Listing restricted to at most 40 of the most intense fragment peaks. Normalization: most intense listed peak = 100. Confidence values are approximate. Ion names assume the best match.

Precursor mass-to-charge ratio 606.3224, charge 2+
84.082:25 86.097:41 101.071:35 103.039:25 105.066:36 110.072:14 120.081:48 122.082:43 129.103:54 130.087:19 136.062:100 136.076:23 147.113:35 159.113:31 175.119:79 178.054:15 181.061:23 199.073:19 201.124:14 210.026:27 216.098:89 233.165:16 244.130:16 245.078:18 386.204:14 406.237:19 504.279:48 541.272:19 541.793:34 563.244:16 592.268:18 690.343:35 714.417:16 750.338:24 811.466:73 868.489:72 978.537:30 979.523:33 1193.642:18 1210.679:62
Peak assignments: y1 147.113, y4 504.279, y6 714.417, y7 811.466, y7++ 406.237, y8 868.489, b2 216.098, y1-H2O 129.103, y1-NH3 130.087, y3-NH3 386.204, y9-H2O 978.537, y9-NH3 979.523, b2-NH3 199.073, imm. K-NH3 84.082, imm. L/I 86.097, imm. Q 101.071
Proposed peptides:
1. SQQGPPITQQK	confident
Molecular formula: C51H86N16O18 | Precursor error: -0.3 ppm | Intensity explained: 45% | Cleavages seen: 6 of 10 | Source protein: Protein PAM1 (PAM1, P37304) | Protein positions: 668-678 | Protein's organism: Saccharomyces cerevisiae | Order not shown by the fragments: S1-Q2, P6-I7, T8-Q10

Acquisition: Species in the dataset: Chlamydomonas reinhardtii and Saccharomyces cerevisiae. Sample details: material: cell lysate; medium: full medium with 2% glucose; extract: GFP-Trap co-immunoprecipitation, on-bead tryptic digest. Digestion of the proteins employed trypsin. These spectra were measured on Q Exactive HF. Multiply charged fragments may be listed at their singly charged m/z, since the data were charge-deconvoluted.